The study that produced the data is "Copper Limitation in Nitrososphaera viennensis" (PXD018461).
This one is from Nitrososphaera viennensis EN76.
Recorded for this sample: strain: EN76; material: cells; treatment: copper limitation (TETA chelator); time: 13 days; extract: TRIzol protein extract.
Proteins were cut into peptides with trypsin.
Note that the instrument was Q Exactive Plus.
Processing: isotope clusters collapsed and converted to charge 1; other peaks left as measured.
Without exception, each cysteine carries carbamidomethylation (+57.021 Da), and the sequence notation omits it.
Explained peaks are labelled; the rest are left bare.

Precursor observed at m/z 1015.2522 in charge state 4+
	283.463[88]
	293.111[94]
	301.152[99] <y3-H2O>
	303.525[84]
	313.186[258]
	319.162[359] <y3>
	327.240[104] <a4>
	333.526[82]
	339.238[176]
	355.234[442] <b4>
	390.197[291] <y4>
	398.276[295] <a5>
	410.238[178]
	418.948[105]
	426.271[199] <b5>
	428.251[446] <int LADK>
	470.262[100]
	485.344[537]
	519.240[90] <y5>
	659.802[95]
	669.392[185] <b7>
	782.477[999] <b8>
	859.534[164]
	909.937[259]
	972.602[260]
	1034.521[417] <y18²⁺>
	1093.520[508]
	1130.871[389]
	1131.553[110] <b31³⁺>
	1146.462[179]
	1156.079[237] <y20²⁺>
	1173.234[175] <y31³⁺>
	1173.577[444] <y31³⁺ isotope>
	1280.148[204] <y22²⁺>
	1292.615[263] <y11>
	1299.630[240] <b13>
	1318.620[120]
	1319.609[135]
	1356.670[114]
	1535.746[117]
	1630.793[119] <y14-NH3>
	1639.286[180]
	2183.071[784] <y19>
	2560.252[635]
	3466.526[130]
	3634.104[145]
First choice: AGILADKIGESDEEATFKDYAVSLLEENNRLFEADGK
Chance of being right: 90%
Modifications: none; Molecular formula: C177H277N45O64; Calculated mass: 4056.9804 Da; Mass error: -0.2 ppm; Matched intensity: 56%; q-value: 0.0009; Protein match: 4-vinyl reductase 4VR domain-containing protein (NVIE_000950, A0A060HL11); Species: Nitrososphaera viennensis; Precursor neutral mass: 4056.980 Da